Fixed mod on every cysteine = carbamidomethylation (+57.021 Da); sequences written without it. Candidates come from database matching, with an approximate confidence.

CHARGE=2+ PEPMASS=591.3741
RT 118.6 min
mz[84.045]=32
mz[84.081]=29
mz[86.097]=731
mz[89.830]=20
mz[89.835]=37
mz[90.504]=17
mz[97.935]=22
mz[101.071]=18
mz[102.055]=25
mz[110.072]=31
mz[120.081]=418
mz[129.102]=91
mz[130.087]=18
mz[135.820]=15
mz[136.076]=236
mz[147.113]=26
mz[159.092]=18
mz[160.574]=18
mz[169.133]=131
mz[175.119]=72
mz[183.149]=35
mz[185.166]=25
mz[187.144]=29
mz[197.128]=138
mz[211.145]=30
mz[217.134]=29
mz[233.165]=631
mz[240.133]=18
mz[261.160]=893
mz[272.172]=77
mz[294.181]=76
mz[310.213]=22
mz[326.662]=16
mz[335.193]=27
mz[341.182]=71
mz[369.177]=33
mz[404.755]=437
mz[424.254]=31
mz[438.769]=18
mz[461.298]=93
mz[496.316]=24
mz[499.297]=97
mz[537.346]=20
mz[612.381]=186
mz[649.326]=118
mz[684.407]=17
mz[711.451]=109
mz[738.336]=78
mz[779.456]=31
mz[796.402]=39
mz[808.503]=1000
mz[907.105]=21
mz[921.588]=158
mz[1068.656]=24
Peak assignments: {"175.119": "y1 +R", "272.172": "y2 +P", "499.297": "y4 +NI", "612.381": "y5 +L", "711.451": "y6 +V", "808.503": "y7 +P", "404.755": "y7^2+", "921.588": "y8 +L", "461.298": "y8^2+", "1068.656": "y9 +F", "261.160": "b2 +IF", "233.165": "a2", "169.133": "int. PV-CO", "183.149": "int. LP-CO", "197.128": "int. PV", "211.145": "int. LP", "310.213": "int. LPV", "424.254": "int. PVLN", "86.097": "imm L/I", "120.081": "imm F"}
Possible sequences: {"IFLPVLNIPR": "near certain"}
Elemental formula: C58H96N14O12; Calculated monoisotopic mass: 1180.7332 Da; Error: +0.4 ppm; Bond coverage: 8 of 9; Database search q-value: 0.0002; Protein: Uncharacterized protein (NEMVEDRAFT_v1g113641, A7SCR9); Position in protein: 35-44; Species: Nematostella vectensis; Precursor neutral mass: 1180.734 Da

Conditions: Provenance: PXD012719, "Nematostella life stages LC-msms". Biological source: Nematostella vectensis. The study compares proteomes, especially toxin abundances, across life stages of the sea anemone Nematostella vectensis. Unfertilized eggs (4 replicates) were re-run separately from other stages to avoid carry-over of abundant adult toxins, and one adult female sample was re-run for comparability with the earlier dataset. The enzyme used for digestion was trypsin. Acquired on Q Exactive with HCD.